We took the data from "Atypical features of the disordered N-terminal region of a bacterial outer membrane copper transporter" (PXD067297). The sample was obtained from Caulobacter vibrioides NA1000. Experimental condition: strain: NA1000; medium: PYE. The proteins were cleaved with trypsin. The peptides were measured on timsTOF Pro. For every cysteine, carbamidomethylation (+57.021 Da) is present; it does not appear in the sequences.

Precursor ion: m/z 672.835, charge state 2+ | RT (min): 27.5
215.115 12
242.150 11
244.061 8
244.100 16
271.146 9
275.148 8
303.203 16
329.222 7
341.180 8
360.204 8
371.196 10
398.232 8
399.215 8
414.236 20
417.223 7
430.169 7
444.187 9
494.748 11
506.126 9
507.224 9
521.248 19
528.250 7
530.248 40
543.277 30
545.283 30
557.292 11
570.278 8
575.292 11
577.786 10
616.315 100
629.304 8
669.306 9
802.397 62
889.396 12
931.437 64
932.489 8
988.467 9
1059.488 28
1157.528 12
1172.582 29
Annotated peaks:
| m/z | ion |
|---|---|
| 360.204 | y3 |
| 417.223 | y4 |
| 545.283 | y5 |
| 616.315 | y6 |
| 802.397 | y7 |
| 931.437 | y8 |
| 1059.488 | y9 |
| 530.248 | y9^2+ |
| 1172.582 | y10 |
| 414.236 | b4 |
| 543.277 | b5 |
| 215.115 | y2-NH3 |
| 528.250 | y5-NH3 |
| 521.248 | y9-H2O^2+ |
| 577.786 | y10-H2O^2+ |
| 242.150 | LQ internal |
| 371.196 | LQE internal |
| 444.187 | QEW internal |
Suggested sequence: TALQEWAQGQGR (confidence 99%)
Modifications: none | Elemental formula: C57H89N19O19 | Theoretical neutral mass: 1343.6582 Da | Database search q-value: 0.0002 | Protein match: Ribonuclease 3 (rnc, B8H627) | Neutral mass: 1343.655 Da